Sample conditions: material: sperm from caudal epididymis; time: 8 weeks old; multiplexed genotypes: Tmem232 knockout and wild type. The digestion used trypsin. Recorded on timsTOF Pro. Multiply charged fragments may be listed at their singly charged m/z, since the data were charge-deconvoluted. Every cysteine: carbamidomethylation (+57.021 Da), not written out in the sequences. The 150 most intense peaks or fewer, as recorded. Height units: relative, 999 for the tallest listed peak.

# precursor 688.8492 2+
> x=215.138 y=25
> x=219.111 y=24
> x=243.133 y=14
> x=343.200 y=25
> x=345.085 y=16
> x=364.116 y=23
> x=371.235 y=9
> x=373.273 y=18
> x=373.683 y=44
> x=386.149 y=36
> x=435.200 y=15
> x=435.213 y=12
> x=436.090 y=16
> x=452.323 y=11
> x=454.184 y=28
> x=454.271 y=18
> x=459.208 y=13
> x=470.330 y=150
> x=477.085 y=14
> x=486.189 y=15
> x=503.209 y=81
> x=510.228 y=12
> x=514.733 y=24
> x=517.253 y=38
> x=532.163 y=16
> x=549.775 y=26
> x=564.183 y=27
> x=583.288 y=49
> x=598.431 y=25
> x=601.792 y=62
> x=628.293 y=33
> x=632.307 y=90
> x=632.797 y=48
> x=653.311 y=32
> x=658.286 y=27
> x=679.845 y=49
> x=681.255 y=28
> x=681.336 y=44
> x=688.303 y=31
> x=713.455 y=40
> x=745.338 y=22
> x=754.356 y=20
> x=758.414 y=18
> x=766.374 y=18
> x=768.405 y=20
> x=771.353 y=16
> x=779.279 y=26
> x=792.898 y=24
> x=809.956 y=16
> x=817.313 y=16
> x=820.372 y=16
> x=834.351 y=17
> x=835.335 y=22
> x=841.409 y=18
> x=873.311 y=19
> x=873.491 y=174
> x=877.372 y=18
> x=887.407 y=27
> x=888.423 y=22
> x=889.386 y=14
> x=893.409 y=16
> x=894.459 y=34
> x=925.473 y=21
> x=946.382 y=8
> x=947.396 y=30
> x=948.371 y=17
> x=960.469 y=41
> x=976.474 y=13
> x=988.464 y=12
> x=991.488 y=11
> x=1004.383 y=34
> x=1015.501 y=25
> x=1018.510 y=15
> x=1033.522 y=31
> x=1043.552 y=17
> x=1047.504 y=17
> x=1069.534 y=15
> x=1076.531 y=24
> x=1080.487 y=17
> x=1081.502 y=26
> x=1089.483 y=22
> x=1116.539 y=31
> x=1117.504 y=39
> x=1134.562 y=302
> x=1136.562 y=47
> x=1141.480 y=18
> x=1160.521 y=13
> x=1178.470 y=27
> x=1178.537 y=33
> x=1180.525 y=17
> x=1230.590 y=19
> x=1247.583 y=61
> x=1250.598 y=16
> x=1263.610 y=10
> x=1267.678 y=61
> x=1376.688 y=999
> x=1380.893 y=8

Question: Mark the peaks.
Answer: 470.330 (y4) | 598.431 (y5 +K) | 713.455 (y6 +D) | 873.491 (y7 +C) | 1033.522 (y8 +C) | 517.253 (y8++) | 1134.562 (y9 +T) | 1263.610 (y10 +Q[Deamidated]) | 632.307 (y10++) | 243.133 (b2 +LQ[Deamidated]) | 779.279 (b6) | 454.184 (b7++ +K) | 1117.504 (b9 +PL) | 1230.590 (b10 +L) | 452.323 (y4-H2O) | 1015.501 (y8-H2O) | 1116.539 (y9-H2O) | 215.138 (a2) | 679.845 (precursor-H2O++) | 1376.688 (precursor)

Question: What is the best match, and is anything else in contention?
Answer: LQ[Deamidated]TCCDKPLLK
Probability correct: 0.99

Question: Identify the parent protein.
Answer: Albumin (Alb, P07724), residues 299 to 309.